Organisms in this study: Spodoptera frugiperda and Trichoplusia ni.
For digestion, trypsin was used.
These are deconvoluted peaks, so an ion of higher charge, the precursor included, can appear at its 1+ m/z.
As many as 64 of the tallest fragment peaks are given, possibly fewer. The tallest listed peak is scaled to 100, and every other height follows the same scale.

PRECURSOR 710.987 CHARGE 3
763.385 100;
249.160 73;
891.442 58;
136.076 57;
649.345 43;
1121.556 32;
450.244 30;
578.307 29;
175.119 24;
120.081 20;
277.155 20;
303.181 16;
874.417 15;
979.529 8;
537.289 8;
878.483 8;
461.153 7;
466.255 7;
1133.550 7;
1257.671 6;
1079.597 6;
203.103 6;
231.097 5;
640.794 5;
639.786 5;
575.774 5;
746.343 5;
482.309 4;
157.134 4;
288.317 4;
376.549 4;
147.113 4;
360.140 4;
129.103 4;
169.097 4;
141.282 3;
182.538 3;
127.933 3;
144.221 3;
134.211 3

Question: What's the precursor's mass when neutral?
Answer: Computed: 2129.939 Da. Method: (m/z − 1.00728) × 3.

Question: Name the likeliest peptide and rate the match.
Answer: YITEDDFNNQQNAQFQR [high, 99%]

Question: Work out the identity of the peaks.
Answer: y6 = 763.39, a2 = 249.16, y7 = 891.44, imm(Y) = 136.08, y5 = 649.35, y3 = 450.24, y4 = 578.31, y1 = 175.12, imm(F) = 120.08, b2 = 277.16, y2 = 303.18, y7-NH3 = 874.42, TEDD internal = 461.15, y9 = 1133.55, TE-CO internal = 203.10, TE internal = 231.10, y12-H2O²⁺ = 746.34

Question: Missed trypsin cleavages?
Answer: Missed sites: 0.

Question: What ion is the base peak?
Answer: m/z 763.385 is identified as y6, representing the last 6 residues (NAQFQR), charge 1+.

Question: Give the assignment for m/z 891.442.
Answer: mz=891.442; ion=y7; description=the last 7 residues (QNAQFQR), charge 1+